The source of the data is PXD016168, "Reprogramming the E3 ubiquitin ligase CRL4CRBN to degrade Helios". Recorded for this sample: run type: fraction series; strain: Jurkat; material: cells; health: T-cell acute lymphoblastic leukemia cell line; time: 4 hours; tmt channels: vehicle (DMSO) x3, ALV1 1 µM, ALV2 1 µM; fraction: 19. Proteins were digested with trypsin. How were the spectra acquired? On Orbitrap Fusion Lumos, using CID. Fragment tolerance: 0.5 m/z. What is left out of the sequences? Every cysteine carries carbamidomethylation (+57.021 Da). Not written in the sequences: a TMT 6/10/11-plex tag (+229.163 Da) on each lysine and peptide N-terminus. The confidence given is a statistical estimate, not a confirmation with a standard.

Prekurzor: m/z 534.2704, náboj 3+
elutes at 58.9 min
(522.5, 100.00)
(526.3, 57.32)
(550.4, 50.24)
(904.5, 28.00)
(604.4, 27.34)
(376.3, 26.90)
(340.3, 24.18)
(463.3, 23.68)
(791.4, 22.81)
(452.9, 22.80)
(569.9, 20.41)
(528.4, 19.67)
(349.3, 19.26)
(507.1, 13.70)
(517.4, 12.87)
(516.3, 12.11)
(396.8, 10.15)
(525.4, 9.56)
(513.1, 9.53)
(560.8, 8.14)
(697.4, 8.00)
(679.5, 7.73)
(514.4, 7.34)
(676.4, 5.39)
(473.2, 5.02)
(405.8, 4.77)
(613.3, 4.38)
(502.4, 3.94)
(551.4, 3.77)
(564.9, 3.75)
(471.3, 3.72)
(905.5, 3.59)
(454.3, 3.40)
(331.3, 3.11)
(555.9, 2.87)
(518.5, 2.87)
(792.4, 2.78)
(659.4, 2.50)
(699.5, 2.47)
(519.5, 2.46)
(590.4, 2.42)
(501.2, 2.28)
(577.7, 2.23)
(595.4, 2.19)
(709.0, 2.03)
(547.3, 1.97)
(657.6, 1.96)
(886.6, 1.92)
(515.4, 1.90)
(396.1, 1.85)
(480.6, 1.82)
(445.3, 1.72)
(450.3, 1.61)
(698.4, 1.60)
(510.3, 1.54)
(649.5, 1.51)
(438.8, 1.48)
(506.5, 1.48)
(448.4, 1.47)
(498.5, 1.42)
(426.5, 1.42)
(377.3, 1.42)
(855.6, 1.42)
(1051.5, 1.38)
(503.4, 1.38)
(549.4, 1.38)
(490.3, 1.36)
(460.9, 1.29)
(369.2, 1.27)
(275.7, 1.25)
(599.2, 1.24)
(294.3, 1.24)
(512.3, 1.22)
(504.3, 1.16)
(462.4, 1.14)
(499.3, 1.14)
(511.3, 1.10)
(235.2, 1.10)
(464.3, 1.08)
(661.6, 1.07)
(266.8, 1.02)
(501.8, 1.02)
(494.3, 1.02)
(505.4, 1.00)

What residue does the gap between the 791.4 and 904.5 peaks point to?
Peak-to-peak difference 113.1; matches leucine or isoleucine (L/I), residue mass 113.1.

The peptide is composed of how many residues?
10 amino acid residues.

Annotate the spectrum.
b7^2+ 526.3
y3 550.4
b6 904.5
b9-H2O^2+ 604.4
y1 376.3
y2 463.3
b5 791.4
b6^2+ 452.9
b8^2+ 569.9
y4^2+ 349.3
b7-H2O^2+ 517.4
b8-H2O^2+ 560.8
y4 697.4
y4-H2O 679.5
b4 676.4
y5^2+ 405.8
b9^2+ 613.3
y3 isotope 551.4
b6 isotope 905.5
y6-H2O^2+ 454.3
b5 isotope 792.4
y4 isotope 698.4
y1 isotope 377.3
y2 isotope 464.3

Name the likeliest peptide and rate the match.
ADMEDLM[Oxidation]SSK, 0.99

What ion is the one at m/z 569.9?
The signal at m/z 569.9 corresponds to b8^2+, namely the first 8 residues (ADMEDLMS), charge 2+.

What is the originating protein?
Myosin-10 (MYH10, P35580), residues 1511 to 1520.